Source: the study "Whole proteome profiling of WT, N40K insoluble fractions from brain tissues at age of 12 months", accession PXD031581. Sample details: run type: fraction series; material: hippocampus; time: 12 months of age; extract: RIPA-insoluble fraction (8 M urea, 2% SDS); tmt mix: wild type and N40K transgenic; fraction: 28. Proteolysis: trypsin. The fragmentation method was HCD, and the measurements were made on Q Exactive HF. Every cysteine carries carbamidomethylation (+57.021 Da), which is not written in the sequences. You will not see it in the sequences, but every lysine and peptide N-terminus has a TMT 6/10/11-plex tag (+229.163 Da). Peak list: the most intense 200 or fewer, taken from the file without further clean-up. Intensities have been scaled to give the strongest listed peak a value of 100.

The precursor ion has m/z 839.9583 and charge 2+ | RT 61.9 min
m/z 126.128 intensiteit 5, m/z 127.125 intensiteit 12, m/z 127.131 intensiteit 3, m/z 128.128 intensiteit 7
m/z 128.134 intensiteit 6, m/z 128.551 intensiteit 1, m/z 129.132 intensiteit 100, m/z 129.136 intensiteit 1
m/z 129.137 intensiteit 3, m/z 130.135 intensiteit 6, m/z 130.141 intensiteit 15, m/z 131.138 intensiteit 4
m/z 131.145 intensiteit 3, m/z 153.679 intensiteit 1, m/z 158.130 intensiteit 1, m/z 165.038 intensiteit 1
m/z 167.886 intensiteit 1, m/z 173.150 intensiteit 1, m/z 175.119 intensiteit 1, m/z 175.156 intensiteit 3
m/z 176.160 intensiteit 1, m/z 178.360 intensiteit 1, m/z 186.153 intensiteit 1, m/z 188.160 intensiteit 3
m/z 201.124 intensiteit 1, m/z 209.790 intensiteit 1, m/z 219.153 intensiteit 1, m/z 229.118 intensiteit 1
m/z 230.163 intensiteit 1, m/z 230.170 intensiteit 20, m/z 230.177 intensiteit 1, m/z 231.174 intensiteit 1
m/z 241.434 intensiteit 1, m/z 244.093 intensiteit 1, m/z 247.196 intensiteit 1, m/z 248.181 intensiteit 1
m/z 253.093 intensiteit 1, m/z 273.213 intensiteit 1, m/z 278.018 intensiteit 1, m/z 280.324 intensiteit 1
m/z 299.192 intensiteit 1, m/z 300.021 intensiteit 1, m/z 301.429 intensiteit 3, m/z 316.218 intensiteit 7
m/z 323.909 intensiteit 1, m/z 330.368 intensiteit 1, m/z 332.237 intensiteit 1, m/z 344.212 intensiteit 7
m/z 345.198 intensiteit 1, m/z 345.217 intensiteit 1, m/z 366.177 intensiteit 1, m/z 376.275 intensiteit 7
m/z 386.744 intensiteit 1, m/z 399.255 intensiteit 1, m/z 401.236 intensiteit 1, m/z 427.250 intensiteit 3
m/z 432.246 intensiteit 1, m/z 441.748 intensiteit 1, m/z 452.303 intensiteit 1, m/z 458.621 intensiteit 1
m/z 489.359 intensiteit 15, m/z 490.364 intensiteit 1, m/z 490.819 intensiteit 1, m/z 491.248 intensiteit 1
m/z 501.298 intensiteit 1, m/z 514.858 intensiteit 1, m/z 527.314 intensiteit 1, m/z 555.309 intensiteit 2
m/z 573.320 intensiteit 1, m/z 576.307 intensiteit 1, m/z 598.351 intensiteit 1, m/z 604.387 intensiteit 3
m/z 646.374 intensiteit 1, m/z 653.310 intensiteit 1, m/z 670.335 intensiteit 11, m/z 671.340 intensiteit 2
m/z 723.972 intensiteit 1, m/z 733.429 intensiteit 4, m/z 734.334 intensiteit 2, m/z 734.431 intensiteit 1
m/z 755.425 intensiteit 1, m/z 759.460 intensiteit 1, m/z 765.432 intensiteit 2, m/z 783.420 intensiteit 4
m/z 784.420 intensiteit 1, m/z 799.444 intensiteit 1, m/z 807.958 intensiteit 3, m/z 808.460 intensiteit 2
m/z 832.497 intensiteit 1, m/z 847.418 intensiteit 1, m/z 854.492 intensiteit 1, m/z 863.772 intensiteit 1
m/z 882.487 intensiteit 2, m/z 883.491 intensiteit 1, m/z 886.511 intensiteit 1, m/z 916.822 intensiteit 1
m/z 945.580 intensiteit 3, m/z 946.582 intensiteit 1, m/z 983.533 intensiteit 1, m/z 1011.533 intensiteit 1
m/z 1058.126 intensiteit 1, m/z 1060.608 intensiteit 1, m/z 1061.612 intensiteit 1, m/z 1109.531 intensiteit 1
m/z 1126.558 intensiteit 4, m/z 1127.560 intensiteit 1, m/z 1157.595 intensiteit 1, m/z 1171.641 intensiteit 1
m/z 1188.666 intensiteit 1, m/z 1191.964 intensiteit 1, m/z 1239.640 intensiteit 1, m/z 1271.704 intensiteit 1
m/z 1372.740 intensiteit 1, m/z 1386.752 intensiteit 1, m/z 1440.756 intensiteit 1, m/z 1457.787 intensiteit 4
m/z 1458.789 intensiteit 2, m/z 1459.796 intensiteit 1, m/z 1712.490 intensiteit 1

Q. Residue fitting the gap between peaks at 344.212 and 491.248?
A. The separation is 147.036, consistent with methionine (M) with oxidation at residue mass 147.035.

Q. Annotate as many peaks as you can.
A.
y1 376.28
y2 489.36
y3 604.39
y4 733.43
y5 832.50
y6 945.58
y7 1060.61
y8 1188.67
b1 344.21
b2 491.25
b4 734.33
b5 847.42
y8-NH3 1171.64
y9-CH4SO 1271.70
b2-CH4SO 427.25
b3-CH4SO 555.31
b4-CH4SO 670.34
b5-CH4SO 783.42
b6-CH4SO 882.49
b7-CH4SO 1011.53
b8-CH4SO 1126.56
b9-CH4SO 1239.64
a1 316.22
precursor-CH4SO++ 807.96
intact tag 230.17
reporter 126.13
reporter 127.13
reporter 127.13
reporter 128.13
reporter 128.13
reporter 129.13
reporter 129.14
reporter 129.14
reporter 130.14
reporter 130.14
reporter 131.14
reporter 131.15
intact tag isotope 231.17
b1 isotope 345.22
y2 isotope 490.36
b4-CH4SO isotope 671.34
y4 isotope 734.43
b5-CH4SO isotope 784.42
precursor-CH4SO++ isotope 808.46
b6-CH4SO isotope 883.49
y6 isotope 946.58
y7 isotope 1061.61
b8-CH4SO isotope 1127.56

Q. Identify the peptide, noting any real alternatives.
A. NM[Oxidation]QDLVEDLK
Reliability: 99%

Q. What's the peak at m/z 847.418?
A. Identity of m/z 847.418: b5 - the first 5 residues (NMQDL), charge 1+.